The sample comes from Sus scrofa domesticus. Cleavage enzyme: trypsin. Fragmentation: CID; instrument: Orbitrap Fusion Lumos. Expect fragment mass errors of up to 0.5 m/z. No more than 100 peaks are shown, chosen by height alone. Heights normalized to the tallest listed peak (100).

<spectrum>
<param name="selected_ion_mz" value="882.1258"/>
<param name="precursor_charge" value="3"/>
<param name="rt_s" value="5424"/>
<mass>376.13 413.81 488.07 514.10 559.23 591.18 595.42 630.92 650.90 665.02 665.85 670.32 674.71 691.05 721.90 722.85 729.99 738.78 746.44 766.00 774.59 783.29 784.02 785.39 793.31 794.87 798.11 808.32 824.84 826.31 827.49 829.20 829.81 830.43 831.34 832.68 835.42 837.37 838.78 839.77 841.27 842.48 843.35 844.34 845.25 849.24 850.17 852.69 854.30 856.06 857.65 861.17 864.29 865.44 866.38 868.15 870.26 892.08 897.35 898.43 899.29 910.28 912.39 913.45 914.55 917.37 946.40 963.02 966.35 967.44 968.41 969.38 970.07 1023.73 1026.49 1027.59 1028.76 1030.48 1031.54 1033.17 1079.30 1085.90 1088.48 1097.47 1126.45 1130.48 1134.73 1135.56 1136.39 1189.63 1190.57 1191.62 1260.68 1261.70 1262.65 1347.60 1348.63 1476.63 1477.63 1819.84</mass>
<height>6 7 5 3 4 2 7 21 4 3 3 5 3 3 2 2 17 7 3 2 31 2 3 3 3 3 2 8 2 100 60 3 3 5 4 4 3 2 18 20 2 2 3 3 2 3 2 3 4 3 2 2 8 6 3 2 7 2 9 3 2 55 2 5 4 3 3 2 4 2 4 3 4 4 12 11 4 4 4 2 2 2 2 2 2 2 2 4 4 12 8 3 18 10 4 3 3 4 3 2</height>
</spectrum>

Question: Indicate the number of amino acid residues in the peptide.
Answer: Peptide length = 23 residues.

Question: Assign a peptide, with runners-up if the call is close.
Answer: (tmt)-LDVLDQLYASEAEAAPPGTLDAR
How sure: high, 99%

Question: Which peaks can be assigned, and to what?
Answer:
630.92: b_9^2
670.32: b_4
729.99: b_11-H2O^2
738.78: b_11^2
774.59: b_12^2
785.39: b_5
808.32: y_8-H2O
826.31: y_8
827.49: y_8+i
838.78: b_13^2
897.35: y_9
898.43: y_9+i
910.28: b_15^2
913.45: b_6
968.41: y_10
969.38: y_10+i
1026.49: b_7
1097.47: y_11
1189.63: b_8
1190.57: b_8+i
1260.68: b_9
1261.70: b_9+i
1347.60: b_10
1348.63: b_10+i
1476.63: b_11
1477.63: b_11+i